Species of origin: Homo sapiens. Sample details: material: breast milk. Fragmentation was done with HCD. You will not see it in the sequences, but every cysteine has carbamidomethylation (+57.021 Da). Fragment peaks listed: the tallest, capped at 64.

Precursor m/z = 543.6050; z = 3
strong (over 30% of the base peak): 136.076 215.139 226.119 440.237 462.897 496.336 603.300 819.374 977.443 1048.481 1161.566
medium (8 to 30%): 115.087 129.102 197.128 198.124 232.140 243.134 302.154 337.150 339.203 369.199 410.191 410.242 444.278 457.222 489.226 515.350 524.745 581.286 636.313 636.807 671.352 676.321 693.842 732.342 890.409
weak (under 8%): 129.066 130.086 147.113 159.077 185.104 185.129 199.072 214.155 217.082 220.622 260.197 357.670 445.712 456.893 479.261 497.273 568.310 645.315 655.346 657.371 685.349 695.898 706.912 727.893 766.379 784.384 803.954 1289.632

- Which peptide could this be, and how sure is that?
  - LEPQIASASEYAHRG 0.99

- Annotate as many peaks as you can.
  internal PQ 226.119 | a2 215.139 | y10 1048.481 | y5 603.300 | y9 977.443 | y4 440.237 | y11 1161.566 | immonium Y 136.076 | y7 819.374 | y13^3+ 462.897 | b2 243.134 | internal PQI 339.203 | y3 369.199 | y10^2+ 524.745 | y13^2+ 693.842 | y8 890.409 | y6 732.342 | y11^2+ 581.286 | internal PQ-28 198.124 | y12-17^2+ 636.807 | y5^2+ 302.154 | y9^2+ 489.226 | internal PQIA 410.242 | y12-18^2+ 636.313 | y2 232.140 | y7^2+ 410.191 | internal SE 217.082 | y6-18^2+ 357.670 | internal PQIAS 497.273 | y12^2+ 645.315 | y4^2+ 220.622 | internal IA 185.129 | y3^2+ 185.104 | internal PQIASA 568.310 | y8^2+ 445.712 | internal SE-18 199.072 | internal AS 159.077 | y12 1289.632